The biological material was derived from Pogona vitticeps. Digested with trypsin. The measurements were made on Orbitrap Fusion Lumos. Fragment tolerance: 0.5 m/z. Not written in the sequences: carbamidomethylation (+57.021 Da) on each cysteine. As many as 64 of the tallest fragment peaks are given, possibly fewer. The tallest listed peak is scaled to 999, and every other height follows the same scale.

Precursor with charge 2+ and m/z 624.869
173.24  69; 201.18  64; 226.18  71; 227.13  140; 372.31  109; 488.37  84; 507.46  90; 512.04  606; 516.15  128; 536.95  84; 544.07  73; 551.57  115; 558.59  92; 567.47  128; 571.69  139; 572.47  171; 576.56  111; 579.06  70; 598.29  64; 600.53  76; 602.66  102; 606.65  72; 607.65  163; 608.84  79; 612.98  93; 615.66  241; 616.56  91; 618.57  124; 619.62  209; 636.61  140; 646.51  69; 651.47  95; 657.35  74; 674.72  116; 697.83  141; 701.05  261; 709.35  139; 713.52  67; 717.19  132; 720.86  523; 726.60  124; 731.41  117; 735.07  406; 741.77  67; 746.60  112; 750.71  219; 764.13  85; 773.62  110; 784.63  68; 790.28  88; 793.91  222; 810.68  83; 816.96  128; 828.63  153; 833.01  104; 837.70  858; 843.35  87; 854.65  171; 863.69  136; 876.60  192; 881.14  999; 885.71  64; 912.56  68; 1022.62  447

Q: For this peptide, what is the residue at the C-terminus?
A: Lysine (K)

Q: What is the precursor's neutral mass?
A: That works out to 1247.723 Da: (m/z − 1.00728) × 2.

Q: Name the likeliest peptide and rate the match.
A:
1. PEPAKSAPVPKK (confident)

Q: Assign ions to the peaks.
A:
b2+ 227.13
y3+ 372.31
y10++ 512.04
y11++ 576.56
y7+ 726.60
y8+ 854.65
y10+ 1022.62

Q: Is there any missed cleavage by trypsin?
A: 2 found, after K5 and K11.

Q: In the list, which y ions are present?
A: y3, y7, y8, y10 and y11.

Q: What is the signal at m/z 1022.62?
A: At m/z 1022.62 the ion is y10+, which denotes the last 10 residues (PAKSAPVPKK), charge 1+.